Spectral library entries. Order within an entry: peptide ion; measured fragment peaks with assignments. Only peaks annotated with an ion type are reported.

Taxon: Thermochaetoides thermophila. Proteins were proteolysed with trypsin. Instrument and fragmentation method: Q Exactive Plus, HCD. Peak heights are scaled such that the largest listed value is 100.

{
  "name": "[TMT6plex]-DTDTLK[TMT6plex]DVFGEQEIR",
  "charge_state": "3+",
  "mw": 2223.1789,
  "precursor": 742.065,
  "mzs": [120.081, 158.091, 175.119, 230.169, 288.202, 317.200, 345.196, 446.243, 545.303, 561.270, 566.830, 624.346, 662.317, 673.879, 725.397, 725.899, 731.369, 736.064, 747.414, 775.926, 781.946, 832.464, 840.445, 878.432, 881.469, 889.968, 904.476, 940.497, 960.484, 968.996, 977.503, 1025.528, 1092.523],
  "intensities": [4, 7, 46, 49, 62, 6, 17, 8, 20, 50, 15, 100, 6, 26, 7, 7, 20, 27, 25, 17, 5, 49, 40, 18, 4, 6, 22, 20, 7, 82, 47, 30, 17],
  "annotation": ["immonium F", "y1-NH3", "y1", "intact tag", "y2", "a1", "b1", "b2", "y4", "b3", "b6²⁺", "b7²⁺", "b4", "b8²⁺", "y10²⁺", "y10²⁺ M+1", "y6", "prec-H2O³⁺", "b9²⁺", "b10²⁺", "y11²⁺", "y12²⁺", "b11²⁺", "y7", "y13-NH3²⁺", "y13²⁺", "b12²⁺", "y14²⁺", "y8-NH3", "b13²⁺", "y8", "b14²⁺", "y9"]
}
Match probability: 99%

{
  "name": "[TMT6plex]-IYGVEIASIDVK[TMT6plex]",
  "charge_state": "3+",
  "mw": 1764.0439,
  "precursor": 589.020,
  "mzs": [102.055, 136.075, 159.076, 173.128, 185.127, 201.123, 229.117, 230.169, 254.149, 272.159, 315.258, 316.149, 343.253, 376.274, 387.186, 475.342, 506.316, 563.337, 572.356, 634.410, 662.405, 703.453, 763.454, 772.474, 790.489, 791.446, 843.511, 861.524, 876.537, 904.535, 975.567, 1044.589, 1062.602],
  "intensities": [2, 1, 2, 6, 1, 4, 2, 8, 5, 1, 1, 3, 3, 36, 2, 33, 3, 13, 1, 3, 22, 11, 4, 2, 21, 100, 2, 8, 1, 18, 10, 18, 6],
  "annotation": ["immonium E", "immonium Y", "internal-AS", "internal-SI-CO", "internal-IA", "internal-SI", "internal-VE", "intact tag", "internal-IAS-H2O", "internal-IAS", "a1", "internal-SID", "b1", "y1", "internal-ASID", "y2", "b2", "b3", "y3-H2O", "a4", "b4", "y4", "a5", "y5-H2O", "y5", "b5", "y6-H2O", "y6", "a6", "b6", "b7", "b8-H2O", "b8"]
}
Match probability: 99%